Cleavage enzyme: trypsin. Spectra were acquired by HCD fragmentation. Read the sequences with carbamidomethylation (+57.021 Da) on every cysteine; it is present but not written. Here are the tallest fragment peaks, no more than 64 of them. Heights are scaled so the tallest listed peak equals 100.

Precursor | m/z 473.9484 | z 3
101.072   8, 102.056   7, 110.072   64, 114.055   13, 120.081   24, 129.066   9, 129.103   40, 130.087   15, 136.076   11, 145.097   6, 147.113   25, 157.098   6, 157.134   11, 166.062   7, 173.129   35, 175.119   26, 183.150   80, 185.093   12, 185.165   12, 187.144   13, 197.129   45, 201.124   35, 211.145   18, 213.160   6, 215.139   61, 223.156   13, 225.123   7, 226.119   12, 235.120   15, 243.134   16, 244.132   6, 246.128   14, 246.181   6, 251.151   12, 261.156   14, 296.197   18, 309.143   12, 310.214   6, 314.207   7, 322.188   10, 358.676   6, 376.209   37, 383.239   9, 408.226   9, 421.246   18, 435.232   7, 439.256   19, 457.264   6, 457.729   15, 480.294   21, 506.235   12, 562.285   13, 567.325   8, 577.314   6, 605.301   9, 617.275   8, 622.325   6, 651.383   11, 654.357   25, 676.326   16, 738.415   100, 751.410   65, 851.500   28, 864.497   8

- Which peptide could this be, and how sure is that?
  1. EIITVLPSSPHVK, 0.99

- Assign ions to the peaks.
  102.06 a1+; 110.07 imm(H); 129.10 y1-H2O+; 130.09 y1-NH3+; 147.11 y1+; 215.14 a2+; 225.12 b2-H2O+; 243.13 b2+; 246.18 y2+; 296.20 int(ITV-H2O); 310.21 int(VLP); 314.21 int(ITV); 376.21 y7++; 383.24 y3+; 439.26 b4-H2O+; 457.26 b4+; 480.29 y4+; 506.24 int(PSSPH); 567.33 y5+; 605.30 int(PSSPHV); 654.36 y6+; 751.41 y7+; 864.50 y8+